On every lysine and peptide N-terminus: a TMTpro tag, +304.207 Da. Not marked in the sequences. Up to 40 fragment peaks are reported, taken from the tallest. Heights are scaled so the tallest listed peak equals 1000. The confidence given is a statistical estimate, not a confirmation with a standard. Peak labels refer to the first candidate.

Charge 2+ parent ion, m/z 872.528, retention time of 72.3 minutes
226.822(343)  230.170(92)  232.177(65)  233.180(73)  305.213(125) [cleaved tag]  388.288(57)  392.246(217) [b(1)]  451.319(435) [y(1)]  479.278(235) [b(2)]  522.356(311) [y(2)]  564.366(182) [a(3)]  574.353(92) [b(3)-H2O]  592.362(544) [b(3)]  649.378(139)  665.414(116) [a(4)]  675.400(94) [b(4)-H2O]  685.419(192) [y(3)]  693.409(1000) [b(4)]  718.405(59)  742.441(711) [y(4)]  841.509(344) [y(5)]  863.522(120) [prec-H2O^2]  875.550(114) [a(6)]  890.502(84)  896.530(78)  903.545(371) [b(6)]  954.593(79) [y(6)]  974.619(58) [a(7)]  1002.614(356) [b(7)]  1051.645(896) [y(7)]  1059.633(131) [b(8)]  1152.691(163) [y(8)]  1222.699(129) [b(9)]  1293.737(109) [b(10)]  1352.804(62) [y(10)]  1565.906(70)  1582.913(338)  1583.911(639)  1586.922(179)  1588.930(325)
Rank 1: SSLTPLVGYAK (prob. 99%)
Molecular formula: C68[13C]14H136N14[15N]4O22
Intensity explained: 74%
Cleavages seen: 10 of 10
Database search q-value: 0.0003
Source protein: Methyl-accepting chemotaxis protein (mcp, Q6MNZ1)
Taxon: Bdellovibrio bacteriovorus

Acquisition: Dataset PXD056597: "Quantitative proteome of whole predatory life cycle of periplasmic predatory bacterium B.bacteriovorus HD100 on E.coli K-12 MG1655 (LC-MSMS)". This sample is of Bdellovibrio bacteriovorus HD100 origin. The peptides result from digestion with trypsin. Instrument used: Orbitrap Fusion Lumos.